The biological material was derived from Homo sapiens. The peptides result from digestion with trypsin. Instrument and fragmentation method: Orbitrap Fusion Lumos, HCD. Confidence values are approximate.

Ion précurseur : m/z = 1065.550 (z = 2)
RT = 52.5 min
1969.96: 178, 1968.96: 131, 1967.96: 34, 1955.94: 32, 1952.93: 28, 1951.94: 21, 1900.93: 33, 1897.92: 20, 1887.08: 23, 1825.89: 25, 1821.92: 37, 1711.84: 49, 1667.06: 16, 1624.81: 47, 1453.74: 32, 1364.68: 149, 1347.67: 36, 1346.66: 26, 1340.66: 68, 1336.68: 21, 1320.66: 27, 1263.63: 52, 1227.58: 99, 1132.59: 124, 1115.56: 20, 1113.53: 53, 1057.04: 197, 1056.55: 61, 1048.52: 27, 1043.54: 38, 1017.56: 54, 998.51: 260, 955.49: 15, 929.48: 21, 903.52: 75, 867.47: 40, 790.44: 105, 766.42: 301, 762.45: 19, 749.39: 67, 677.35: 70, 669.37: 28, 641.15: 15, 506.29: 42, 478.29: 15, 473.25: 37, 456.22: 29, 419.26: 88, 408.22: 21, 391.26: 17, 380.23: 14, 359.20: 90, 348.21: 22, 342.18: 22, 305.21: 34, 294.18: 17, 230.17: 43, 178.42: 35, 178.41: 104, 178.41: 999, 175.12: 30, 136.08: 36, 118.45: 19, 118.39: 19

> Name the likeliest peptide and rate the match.
[TMTpro]-NSGNLLNDMTPPVNPSR (prob. 99%)

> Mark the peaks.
{"y_1": 175.12, "y_3": 359.20, "y_4": 473.25, "y_6": 669.37, "y_7": 766.42, "y_8": 867.47, "y_9": 998.51, "y_10": 1113.53, "y_11": 1227.58, "y_12": 1340.66, "y_13": 1453.74, "y_15": 1624.81, "y_16": 1711.84, "b_1": 419.26, "b_2": 506.29, "b_4": 677.35, "b_5": 790.44, "b_6": 903.52, "b_7": 1017.56, "b_8": 1132.59, "b_9": 1263.63, "b_10": 1364.68, "y_3-NH3": 342.18, "y_4-NH3": 456.22, "y_7-NH3": 749.39, "b_8-NH3": 1115.56, "b_10-H2O": 1346.66, "a_1": 391.26, "a_2": 478.29, "a_5": 762.45, "a_10": 1336.68, "precursor-H2O^2": 1056.55, "precursor-NH3^2": 1057.04, "internal PPV": 294.18, "internal PPVN": 408.22, "intact tag": 305.21, "b_10-H2O iso1": 1347.67}

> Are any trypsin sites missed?
Missed cleavages: none.

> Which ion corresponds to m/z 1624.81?
Identity of m/z 1624.81: y_15 - the last 15 residues (GNLLNDMTPPVNPSR), charge 1+.

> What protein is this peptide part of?
Calnexin (CANX, P27824), residues 258 to 274.